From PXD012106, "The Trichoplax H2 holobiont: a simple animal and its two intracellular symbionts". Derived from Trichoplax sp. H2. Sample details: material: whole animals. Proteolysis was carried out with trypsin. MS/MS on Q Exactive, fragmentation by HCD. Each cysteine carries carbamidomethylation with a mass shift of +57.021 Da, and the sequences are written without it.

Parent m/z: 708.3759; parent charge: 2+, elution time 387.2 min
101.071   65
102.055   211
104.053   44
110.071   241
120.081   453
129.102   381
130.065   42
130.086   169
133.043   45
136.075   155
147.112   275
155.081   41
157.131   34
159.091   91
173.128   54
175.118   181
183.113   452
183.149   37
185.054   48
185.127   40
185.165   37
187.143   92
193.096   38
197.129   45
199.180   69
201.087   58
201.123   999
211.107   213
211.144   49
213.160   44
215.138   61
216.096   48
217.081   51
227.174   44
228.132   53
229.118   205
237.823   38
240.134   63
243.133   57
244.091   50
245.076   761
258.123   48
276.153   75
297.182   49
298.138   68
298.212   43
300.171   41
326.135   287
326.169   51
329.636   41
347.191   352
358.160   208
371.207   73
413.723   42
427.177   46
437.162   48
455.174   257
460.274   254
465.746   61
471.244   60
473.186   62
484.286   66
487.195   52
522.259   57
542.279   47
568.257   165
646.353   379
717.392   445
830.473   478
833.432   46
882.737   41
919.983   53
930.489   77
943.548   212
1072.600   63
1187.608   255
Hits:
#1 EVDELLAWIAEK (confidence 99%)
Modifications: none
Formula: C65H102N14O21
Calculated mass: 1414.7344 Da
Precursor error: +2.0 ppm
Bond coverage: 10 of 11
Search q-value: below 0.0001
Protein: SH3 domain-containing protein (TRIADDRAFT_59818, B3S6I6)
Location: 160-171
Observed mass: 1414.737 Da
Order not shown by the fragments: E1-V2
Peaks accounted for: 102.055 a1, 129.102 y1-H2O, 130.086 y1-NH3, 147.112 y1, 157.131 int(LA-CO), 159.091 W immonium, 185.127 int(LA), 199.180 int(LL-CO), 201.087 int(AE), 201.123 a2, 211.107 b2-H2O, 215.138 int(EL-CO), 217.081 int(DE-CO), 227.174 int(LL), 229.118 b2, 243.133 int(EL), 245.076 int(DE), 258.123 int(AW), 276.153 y2, 298.212 int(LLA), 300.171 int(WI), 326.135 b3-H2O, 347.191 y3, 358.160 int(DEL), 371.207 int(LAW), 455.174 b4-H2O, 460.274 y4, 471.244 int(DELL), 473.186 b4, 568.257 b5-H2O, 646.353 y5, 717.392 y6, 830.473 y7, 943.548 y8, 1072.600 y9